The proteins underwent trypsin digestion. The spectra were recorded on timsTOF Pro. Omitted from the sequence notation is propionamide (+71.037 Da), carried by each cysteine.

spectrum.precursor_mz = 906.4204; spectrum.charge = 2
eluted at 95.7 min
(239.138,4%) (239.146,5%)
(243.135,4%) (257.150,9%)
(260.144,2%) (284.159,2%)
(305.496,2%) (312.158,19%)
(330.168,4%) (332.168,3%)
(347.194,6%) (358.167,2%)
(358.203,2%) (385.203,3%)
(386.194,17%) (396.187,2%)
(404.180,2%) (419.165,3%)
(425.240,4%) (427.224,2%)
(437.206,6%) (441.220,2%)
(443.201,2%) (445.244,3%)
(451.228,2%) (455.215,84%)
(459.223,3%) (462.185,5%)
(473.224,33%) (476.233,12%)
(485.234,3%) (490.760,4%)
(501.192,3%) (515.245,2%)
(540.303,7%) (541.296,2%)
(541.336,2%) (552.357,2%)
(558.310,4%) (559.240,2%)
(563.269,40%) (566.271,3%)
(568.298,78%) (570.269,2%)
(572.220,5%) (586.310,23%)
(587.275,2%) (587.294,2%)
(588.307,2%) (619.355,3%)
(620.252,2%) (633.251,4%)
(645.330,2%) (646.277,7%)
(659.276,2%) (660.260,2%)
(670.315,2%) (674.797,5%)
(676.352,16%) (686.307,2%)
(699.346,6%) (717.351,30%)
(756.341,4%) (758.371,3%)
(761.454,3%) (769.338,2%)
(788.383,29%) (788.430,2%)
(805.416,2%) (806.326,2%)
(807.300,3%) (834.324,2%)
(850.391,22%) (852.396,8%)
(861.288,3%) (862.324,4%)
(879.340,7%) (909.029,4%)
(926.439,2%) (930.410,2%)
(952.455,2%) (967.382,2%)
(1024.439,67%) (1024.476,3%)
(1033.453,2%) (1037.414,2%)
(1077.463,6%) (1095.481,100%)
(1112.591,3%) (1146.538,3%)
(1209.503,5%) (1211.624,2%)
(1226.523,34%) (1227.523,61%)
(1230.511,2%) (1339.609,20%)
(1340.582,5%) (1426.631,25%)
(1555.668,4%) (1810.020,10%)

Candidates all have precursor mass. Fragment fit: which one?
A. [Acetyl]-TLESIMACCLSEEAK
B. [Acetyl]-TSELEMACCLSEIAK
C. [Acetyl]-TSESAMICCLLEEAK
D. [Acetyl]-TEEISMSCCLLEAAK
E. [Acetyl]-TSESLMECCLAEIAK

Chosen: A ([Acetyl]-TLESIMACCLSEEAK). b and y ions that find a matching peak: 18 for A, 3 for B, 2 for C, 1 for D and 0 for E.

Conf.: secure
Ion assignments: 1095.481 y9; 455.215 b4-H2O; 568.298 b5-H2O; 1024.439 y8; 563.269 y5; 1226.523 y10; 473.224 b4; 717.351 b6; 788.383 b7; 1426.631 y12; 586.310 b5; 850.391 y7; 1339.609 y11; 386.194 b3; 676.352 y6; 476.233 y4; 257.150 b2; 699.346 b6-H2O; 347.194 y3; 1077.463 y9-H2O; 1209.503 y10-NH3; 462.185 CCL internal; 243.135 LE internal; 1555.668 y13; 558.310 a5; 239.138 b2-H2O; 330.168 y3-NH3; 769.338 y13-H2O++; 670.315 y11++; 358.203 a3